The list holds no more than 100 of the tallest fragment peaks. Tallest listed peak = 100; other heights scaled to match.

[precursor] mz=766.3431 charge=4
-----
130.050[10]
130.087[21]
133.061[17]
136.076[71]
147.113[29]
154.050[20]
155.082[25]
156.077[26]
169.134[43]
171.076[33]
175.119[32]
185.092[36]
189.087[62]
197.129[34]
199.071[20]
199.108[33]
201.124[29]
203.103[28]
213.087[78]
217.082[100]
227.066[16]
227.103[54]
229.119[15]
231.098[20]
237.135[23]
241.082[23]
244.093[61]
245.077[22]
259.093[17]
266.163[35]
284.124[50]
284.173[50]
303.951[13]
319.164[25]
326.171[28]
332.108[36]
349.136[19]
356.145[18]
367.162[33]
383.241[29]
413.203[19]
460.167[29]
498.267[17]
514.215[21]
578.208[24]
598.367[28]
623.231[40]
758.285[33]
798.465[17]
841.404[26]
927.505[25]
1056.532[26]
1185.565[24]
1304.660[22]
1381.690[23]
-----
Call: SEDQYPDATEEDLTSPVESKDIDDVHK
Certainty: fairly confident
Formula: C128H196N32O55; Backbone bonds with an ion: 12 of 26; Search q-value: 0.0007; Species: Equus caballus; Order taken from the database: S1-E2, P6-S15, P16-V17, S19-K20, D21-D23
Explained peaks:
130.087	y1-NH3
136.076	imm. Y
147.113	y1
189.087	a2
199.071	b2-H2O
217.082	b2
266.163	y2-H2O
284.124	int(PDA)
284.173	y2
326.171	int(PVE)
332.108	b3
383.241	y3
413.203	int(SPVE)
460.167	b4
498.267	y4
514.215	int(PDATE)
623.231	b5
841.404	y7
1056.532	y9
1185.565	y10
1381.690	y12

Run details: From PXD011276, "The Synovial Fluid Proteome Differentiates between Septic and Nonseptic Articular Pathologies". Species: Equus caballus. Digest: trypsin. Measured on Q Exactive.